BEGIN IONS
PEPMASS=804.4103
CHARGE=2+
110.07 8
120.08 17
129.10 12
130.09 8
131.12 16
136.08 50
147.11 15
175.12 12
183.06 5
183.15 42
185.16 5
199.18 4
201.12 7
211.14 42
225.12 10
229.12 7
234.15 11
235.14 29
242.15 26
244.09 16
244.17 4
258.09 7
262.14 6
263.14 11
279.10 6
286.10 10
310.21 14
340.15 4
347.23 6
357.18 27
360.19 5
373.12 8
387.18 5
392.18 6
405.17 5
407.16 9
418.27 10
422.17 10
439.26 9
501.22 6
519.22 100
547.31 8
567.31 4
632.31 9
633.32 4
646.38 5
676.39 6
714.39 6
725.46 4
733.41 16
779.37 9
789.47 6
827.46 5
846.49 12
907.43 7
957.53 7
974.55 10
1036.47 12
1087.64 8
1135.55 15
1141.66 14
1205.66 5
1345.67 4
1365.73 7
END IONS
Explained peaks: 519.22 = y4, 136.08 = Imm-Y, 235.14 = a2, 357.18 = internal VEQ, 120.08 = Imm-F, 1135.55 = y9, 147.11 = y1, 310.21 = internal PLV, 1036.47 = y8, 129.10 = y1-H2O, 263.14 = b2, 422.17 = y3, 779.37 = y6, 439.26 = internal PLVE, 632.31 = y5, 373.12 = internal PC(cam)D, 130.09 = y1-NH3, 907.43 = y7, 714.39 = internal PLVEQF, 501.22 = y4-H2O, 262.14 = y2, 405.17 = internal EQF, 360.19 = b3, 1345.67 = y11, 567.31 = internal PLVEQ
Call: VYPLVEQFLPC(cam)DK (prob. 99%)
Explained intensity: 50%
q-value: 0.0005

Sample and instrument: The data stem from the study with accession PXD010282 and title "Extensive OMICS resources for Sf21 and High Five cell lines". Species in the dataset: Spodoptera frugiperda and Trichoplusia ni. Recorded for this sample: strain: Sf21; material: cells; extract: tryptic peptides, high pH reversed-phase prefractionated; method: MaxQuant Andromeda peak list, HCD FTMS. Enzyme: trypsin. Fragment peaks have been charge-reduced to 1+ wherever their charge could be determined.